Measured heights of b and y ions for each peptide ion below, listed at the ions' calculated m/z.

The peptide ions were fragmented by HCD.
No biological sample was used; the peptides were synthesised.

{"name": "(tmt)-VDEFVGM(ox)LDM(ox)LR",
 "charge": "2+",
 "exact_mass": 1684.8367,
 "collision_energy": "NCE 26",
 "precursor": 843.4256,
 "mz": [175.119,288.203,329.239,435.238,444.266,550.265,573.308,663.349,720.377,819.445,867.406,876.466,966.475,1023.502,1113.543,1242.586,1251.613,1357.613,1511.732],
 "rel_int": [28.0,6.0,43.0,91.0,100.0,6.0,37.0,6.0,27.0,46.0,22.0,13.0,11.0,12.0,15.0,30.0,49.0,19.0,8.0],
 "ion": ["y1","y2","b1","y3","b2","y4","b3","y5","b4","b5","y7","b6","y8","b7","y9","y10","b9","y11","b11"]}

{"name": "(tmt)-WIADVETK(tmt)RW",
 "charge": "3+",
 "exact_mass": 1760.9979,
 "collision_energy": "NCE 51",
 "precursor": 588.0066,
 "mz": [205.097,361.198,410.256,416.250,524.311,529.334,600.371,701.411,715.398,718.456,814.466,819.504,943.509,1047.615,1233.679],
 "rel_int": [5.0,9.0,3.0,100.0,7.0,52.0,23.0,9.0,99.0,2.0,5.0,6.0,6.0,13.0,3.0],
 "ion": ["y1","y2","y4++","b1","y6++","b2","b3","b8++","b4","y3","b5","y4","b6","y6","y8"]}

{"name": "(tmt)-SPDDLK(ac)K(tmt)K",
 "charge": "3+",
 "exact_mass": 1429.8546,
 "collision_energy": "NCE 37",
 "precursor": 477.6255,
 "mz": [147.113,252.689,317.202,337.742,394.284,451.797,504.371,529.282,557.837,642.882,644.309,674.476,757.393,927.498],
 "rel_int": [12.0,4.0,20.0,36.0,67.0,22.0,54.0,33.0,15.0,16.0,100.0,23.0,16.0,5.0],
 "ion": ["y1","y2++","b1","y3++","y4++","y5++","y2","b3","y7++","b7++","b4","y3","b5","b6"]}

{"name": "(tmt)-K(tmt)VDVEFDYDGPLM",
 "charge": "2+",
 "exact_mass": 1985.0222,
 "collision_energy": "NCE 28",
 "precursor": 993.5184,
 "mz": [263.142,360.195,417.217,532.244,587.428,588.855,646.369,686.497,695.307,727.900,785.414,801.523,813.924,862.451,900.592,918.993,1029.635,1176.703,1291.730,1454.793,1569.820,1626.842],
 "rel_int": [3.0,21.0,18.0,5.0,7.0,5.0,44.0,3.0,7.0,12.0,100.0,15.0,49.0,31.0,7.0,47.0,8.0,4.0,14.0,5.0,5.0,5.0],
 "ion": ["y2","y3","y4","y5","b1","b6++","b7++","b2","y6","b8++","b9++","b3","b10++","b11++","b4","b12++","b5","b6","b7","b8","b9","b10"]}

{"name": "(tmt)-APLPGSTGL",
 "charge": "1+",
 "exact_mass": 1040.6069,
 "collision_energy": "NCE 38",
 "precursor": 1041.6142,
 "mz": [189.123,290.171,301.207,377.203,398.260,434.225,511.344,531.277,644.361,665.418,741.414,752.450,853.498],
 "rel_int": [4.0,5.0,100.0,3.0,55.0,3.0,57.0,67.0,4.0,4.0,3.0,4.0,1.0],
 "ion": ["y2","y3","b1","y4","b2","y5","b3","y6","y7","b5","y8","b6","b7"]}